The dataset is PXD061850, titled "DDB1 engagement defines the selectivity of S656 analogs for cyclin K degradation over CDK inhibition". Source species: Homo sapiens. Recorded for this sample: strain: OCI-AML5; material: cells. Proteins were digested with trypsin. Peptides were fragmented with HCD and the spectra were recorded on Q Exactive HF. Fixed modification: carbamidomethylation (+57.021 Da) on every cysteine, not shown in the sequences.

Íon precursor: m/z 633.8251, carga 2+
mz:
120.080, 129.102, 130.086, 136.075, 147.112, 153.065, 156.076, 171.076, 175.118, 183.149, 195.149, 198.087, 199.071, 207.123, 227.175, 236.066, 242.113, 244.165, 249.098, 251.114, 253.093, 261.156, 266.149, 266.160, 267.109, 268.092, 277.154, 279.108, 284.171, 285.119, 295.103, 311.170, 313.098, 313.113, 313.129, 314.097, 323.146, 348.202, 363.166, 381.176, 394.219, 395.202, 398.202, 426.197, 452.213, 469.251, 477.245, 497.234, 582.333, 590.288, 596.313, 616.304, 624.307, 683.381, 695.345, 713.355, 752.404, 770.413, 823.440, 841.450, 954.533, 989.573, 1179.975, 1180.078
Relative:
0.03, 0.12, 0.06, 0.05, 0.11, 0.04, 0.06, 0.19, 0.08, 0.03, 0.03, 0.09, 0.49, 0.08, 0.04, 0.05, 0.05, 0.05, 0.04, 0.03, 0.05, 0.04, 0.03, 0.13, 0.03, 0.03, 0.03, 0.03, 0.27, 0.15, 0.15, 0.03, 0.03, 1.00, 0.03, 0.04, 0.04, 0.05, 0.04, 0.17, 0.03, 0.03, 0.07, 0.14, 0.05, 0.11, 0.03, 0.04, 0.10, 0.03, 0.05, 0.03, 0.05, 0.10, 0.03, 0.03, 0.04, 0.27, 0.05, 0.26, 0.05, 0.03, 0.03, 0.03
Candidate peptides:
1. (+26.02)-DGNLASTLGQHK (prob. 0.90)
Modifications: an acetaldehyde adduct on the N-terminus
Mass error: -0.6 ppm
Matched intensity: 70%
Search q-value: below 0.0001
Measured neutral mass: 1265.636 Da
Order not shown by the fragments: D1-G2, G9-Q10
Peaks accounted for: 147.11: y1+; 284.17: y2+; 469.25: y4+; 582.33: y5+; 683.38: y6+; 770.41: y7+; 841.45: y8+; 954.53: y9+; 199.07: b2+; 313.11: b3+; 426.20: b4+; 497.23: b5+; 129.10: y1-H2O+; 130.09: y1-NH3+; 266.16: y2-H2O+; 394.22: y3-H2O+; 395.20: y3-NH3+; 752.40: y7-H2O+; 823.44: y8-H2O+; 295.10: b3-H2O+; 171.08: a2+; 285.12: a3+; 398.20: a4+; 323.15: internal-GQH